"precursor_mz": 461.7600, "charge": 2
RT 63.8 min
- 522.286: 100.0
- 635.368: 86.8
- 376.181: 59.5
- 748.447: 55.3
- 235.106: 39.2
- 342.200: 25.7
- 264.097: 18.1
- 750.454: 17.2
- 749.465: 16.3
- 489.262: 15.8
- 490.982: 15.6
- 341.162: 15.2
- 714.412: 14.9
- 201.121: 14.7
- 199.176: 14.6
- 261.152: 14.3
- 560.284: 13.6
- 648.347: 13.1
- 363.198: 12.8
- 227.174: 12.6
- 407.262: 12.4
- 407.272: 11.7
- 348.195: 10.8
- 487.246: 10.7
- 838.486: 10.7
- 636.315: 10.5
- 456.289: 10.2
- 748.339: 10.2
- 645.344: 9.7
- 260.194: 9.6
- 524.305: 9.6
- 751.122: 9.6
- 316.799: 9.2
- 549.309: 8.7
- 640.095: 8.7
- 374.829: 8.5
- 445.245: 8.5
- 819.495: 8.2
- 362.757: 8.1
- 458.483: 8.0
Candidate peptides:
1) SSLLDFLK (confidence 0.99)
PTMs: none
Precursor mass error: -12.7 ppm
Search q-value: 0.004
Neutral mass: 921.505 Da
Peptide ends: one end was not made by the enzyme
Order not fixed by the main ion series: L7-K8
Explained peaks:
- y2, 260.19
- y3, 407.26
- y4, 522.29
- y5, 635.37
- y6, 748.45
- internal LLD, 342.20
- internal LDF, 376.18
- internal LLDF, 489.26

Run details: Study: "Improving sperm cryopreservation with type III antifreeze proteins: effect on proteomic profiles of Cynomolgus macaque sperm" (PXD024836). Sample conditions: organism: Macaca fascicularis; material: sperm. Digest: trypsin. The experiment used timsTOF Pro as its mass spectrometer.